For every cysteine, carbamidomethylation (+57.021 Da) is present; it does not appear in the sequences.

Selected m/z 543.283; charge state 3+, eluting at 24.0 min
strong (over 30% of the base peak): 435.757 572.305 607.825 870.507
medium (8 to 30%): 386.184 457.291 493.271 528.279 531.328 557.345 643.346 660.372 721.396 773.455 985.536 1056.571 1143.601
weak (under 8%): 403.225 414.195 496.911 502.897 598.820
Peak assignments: b5 (414.20); y7^2 (435.76); y8^2 (493.27); y4 (531.33); y10^2 (572.31); y11-18^2 (598.82); y11^2 (607.83); y5-17 (643.35); y5 (660.37); y14^2 (721.40); y6 (773.46); y7 (870.51); y8 (985.54); y9 (1056.57); y10 (1143.60)
Putative peptide: ADGGLASADPIEKVER [0.99]
PTMs: none
Share of listed intensity explained: 88%
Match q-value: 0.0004
Order not fixed by the main ion series: A1-D2, G3-L5, K13-R16

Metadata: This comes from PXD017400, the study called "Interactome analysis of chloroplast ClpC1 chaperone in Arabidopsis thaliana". Sample organism: Arabidopsis thaliana. Sample conditions: material: rosette leaf, StrepTactin affinity eluate. Enzyme used for proteolysis: trypsin. Instrument = Q Exactive.